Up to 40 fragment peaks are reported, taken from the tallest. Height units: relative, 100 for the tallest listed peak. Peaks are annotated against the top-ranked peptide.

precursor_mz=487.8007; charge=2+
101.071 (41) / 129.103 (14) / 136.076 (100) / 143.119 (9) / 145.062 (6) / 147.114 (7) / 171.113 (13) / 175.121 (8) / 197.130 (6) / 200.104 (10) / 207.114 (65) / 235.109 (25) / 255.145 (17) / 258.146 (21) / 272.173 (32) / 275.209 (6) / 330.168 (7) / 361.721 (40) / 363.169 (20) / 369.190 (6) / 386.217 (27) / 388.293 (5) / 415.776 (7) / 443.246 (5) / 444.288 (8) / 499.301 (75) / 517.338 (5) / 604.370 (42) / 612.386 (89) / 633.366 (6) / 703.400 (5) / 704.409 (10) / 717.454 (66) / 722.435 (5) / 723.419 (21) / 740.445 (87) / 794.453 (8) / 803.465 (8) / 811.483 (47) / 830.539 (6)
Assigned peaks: 147.114 (y1 +K) | 275.209 (y2 +K) | 388.293 (y3 +L) | 517.338 (y4 +E) | 604.370 (y5 +S) | 717.454 (y6 +L) | 830.539 (y7 +I) | 415.776 (y7^2) | 444.288 (y8^2 +G) | 145.062 (b2 +SG) | 258.146 (b3 +I) | 129.103 (y1-18)
Candidate peptides:
  SGILSELKK (confident)
Modified residues: none | Error: +6.2 ppm | Explained intensity: 19% | Cleavages seen: 8 of 8 | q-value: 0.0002 | Observed mass: 973.587 Da
Likely interfering peptide: YAQLLNPR/2 at m/z 487.78, with 175.121 (y1) | 235.109 (b2) | 272.173 (y2) | 363.169 (b3) | 386.217 (y3) | 499.301 (y4) | 612.386 (y5) | 740.445 (y6) | 811.483 (y7)

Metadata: Label-free proteomics of sulfate-reducing bacteria grown on different alcohols as electron donors, with lactate as a non-alcohol control, to identify the alcohol dehydrogenases and aldehyde oxidoreductases used. Desulfofundulus kuznetsovii TPOSR was grown on methanol, ethanol, propanediols, butanol, pentanol and heptanol, with and without cobalt and vitamin B12. Desulfofundulus australicum and Solidesulfovibrio carbinolicus were grown on methanol, ethanol and lactate, in biological triplicates. The sample: material: cells; genotype: wild type; treatment: electron donor: methanol; dose: 20 mM; medium: sulfate basal medium with cobalt and vitamin B12; time: mid-exponential phase. The peptides result from digestion with trypsin. Note that the data were acquired on Orbitrap Exploris 480 with HCD fragmentation.